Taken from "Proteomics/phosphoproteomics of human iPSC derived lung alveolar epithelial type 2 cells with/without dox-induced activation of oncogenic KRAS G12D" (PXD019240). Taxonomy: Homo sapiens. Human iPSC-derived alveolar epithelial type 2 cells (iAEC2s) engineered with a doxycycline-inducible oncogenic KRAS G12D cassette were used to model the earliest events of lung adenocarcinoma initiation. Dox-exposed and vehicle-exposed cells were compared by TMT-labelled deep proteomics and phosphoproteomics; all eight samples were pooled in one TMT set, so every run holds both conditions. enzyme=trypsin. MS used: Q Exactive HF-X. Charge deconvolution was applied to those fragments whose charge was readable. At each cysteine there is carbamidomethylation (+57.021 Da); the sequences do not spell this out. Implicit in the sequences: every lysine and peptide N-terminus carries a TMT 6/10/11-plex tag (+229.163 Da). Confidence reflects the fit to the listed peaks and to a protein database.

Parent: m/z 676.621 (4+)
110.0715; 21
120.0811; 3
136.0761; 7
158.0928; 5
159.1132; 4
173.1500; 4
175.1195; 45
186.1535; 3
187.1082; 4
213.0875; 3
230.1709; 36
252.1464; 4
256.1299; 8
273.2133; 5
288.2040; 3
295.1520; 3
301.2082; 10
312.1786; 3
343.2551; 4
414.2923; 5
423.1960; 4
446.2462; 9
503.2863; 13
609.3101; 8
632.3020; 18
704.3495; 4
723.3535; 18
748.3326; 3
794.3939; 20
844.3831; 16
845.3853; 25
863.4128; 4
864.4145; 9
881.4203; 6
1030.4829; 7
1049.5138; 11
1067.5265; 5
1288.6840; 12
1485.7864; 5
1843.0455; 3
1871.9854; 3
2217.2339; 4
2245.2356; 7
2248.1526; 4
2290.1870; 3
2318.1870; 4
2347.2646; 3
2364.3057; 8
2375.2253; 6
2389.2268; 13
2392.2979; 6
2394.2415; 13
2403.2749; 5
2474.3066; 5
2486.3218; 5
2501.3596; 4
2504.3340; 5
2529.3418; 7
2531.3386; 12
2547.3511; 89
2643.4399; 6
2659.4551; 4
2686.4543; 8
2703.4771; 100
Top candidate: ALCTGEKGFGYKGSTFHR (prob. 0.90)
Chemical formula: C113[13C]12H194N29[15N]3O32S; Theoretical neutral mass: 2702.4571 Da; Matched intensity: 43%; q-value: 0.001; From protein: Peptidyl-prolyl cis-trans isomerase F, mitochondrial (PPIF, P30405); Taxon: Homo sapiens; Order not fixed by the main ion series: C3-E6, G8-K12, G13-T15
Peaks accounted for: 175.12 [y1]; 312.18 [y2]; 704.35 [y6]; 1485.79 [y11]; 1843.05 [y12]; 2290.19 [y16]; 2403.27 [y17]; 301.21 [b1]; 414.29 [b2]; 2245.24 [b15]; 2392.30 [b16]; 2529.34 [b17]; 158.09 [y1-NH3]; 295.15 [y2-NH3]; 273.21 [a1]; 2217.23 [a15]; 2364.31 [a16]; 2501.36 [a17]; 2703.48 [prec]; 110.07 [imm H]; 120.08 [imm F]; 136.08 [imm Y]; 230.17 [intact tag]